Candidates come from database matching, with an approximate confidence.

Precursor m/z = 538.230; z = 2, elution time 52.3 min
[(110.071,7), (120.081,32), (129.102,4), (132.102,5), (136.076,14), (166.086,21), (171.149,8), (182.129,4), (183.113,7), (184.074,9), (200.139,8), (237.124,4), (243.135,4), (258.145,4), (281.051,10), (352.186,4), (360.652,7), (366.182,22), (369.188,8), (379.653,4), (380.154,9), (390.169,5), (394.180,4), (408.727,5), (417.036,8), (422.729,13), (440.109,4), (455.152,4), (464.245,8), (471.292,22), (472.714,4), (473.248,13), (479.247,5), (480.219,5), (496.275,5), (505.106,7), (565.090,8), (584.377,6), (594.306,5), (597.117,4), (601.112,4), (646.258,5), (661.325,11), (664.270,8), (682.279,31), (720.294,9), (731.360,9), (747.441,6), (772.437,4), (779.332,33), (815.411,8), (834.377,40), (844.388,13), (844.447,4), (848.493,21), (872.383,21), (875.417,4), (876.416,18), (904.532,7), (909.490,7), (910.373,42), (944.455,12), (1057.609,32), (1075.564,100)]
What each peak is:
166.09  y1 +F
394.18  y3 +PM
480.22  b4
682.28  b6 +SD
779.33  b7 +P
390.17  b7++
910.37  b8 +M
664.27  b6-H2O
200.14  a2
455.15  DHSD internal
110.07  imm H
120.08  imm F
Rank 1: VQDHSDPMF [fair] / DINDHSPMF [speculative]
Different peptides fit this precursor.

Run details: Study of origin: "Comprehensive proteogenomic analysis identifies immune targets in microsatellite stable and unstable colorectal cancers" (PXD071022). Origin (species): Homo sapiens. Recorded for this sample: material: primary tumor tissue (colon); clinical group: gastrointestinal stromal tumor; extract: HLA class I peptides (W6/32 immunoprecipitation). The analysis was done without digesting the sample with a protease. For these measurements the instrument was Orbitrap Ascend.